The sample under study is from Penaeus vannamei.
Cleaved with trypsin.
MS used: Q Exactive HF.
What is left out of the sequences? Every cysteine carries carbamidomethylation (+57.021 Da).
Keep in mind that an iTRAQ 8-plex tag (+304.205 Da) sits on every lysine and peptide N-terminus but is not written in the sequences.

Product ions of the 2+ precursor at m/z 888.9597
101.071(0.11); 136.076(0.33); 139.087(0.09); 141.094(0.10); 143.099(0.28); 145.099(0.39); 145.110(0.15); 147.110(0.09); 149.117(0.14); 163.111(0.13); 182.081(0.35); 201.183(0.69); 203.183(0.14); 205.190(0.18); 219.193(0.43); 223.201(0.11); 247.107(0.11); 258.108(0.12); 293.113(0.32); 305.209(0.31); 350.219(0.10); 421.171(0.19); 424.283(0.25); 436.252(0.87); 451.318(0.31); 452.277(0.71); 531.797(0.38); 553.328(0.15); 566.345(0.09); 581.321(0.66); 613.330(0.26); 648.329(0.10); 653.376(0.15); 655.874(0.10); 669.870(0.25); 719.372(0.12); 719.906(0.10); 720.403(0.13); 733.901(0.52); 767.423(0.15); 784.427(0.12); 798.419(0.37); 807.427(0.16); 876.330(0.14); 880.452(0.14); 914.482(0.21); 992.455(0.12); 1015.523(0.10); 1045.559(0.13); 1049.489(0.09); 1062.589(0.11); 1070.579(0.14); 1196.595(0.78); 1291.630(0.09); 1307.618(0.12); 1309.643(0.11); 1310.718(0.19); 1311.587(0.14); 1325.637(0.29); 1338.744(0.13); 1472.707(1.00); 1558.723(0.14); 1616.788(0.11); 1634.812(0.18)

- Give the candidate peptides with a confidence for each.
  FEPIRDYLQEY (prob. 0.99)

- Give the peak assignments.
  - 101.071: imm. Q
- 136.076: imm. Y
- 182.081: y1
- 258.108: int(QE)
- 293.113: y2-H2O
- 421.171: y3-H2O
- 424.283: a1
- 452.277: b1
- 531.797: b6++
- 553.328: a2
- 581.321: b2
- 613.330: b7++
- 669.870: b8++
- 733.901: b9++
- 798.419: b10++
- 880.452: precursor-NH3++
- 1045.559: b6-NH3
- 1062.589: b6
- 1196.595: y9
- 1307.618: y10-H2O
- 1325.637: y10
- 1338.744: b8

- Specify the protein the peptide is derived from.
  Beta-1,3-glucan-binding protein (P81182), residues 394 to 404 (not unique: other genes encoding it, 1).

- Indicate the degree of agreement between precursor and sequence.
  The error is +0.6 ppm relative to the theoretical m/z of 888.9591.

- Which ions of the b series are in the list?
  b1, b2, b6, b7, b8, b9 and b10.

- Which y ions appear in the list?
  y1, y9 and y10.